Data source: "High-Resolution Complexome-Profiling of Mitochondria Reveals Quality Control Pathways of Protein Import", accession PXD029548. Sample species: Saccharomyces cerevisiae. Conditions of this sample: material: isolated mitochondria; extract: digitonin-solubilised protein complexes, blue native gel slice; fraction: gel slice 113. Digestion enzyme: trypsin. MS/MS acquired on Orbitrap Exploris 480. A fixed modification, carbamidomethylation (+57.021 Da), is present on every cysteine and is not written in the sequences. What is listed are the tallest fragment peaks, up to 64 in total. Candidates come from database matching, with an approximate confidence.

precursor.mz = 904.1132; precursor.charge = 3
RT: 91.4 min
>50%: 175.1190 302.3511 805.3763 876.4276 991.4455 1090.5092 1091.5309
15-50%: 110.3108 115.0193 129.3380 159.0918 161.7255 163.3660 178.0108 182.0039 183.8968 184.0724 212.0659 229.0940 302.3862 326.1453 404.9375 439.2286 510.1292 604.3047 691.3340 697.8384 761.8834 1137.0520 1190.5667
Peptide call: NNPLWNPSRDDLVVVDANSGGSLDR (prob. 0.90)
Modified residues: none
Formula: C114H180N36O41
Calculated monoisotopic mass: 2709.3107 Da
Precursor error: +2.6 ppm
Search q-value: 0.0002
From protein: Large ribosomal subunit protein bL31m (MRPL36, P36531)
Observed mass: 2709.318 Da
Residues the ladder does not order: W5-V14, G20-D24
Explained peaks:
y10 991.4455
y11 1090.5092
y1 175.1190
y9 876.4276
y8 805.3763
y7 691.3340
y6 604.3047
imm(W) 159.0918
b3 326.1453
b2-17 212.0659
b4 439.2286
b2 229.0940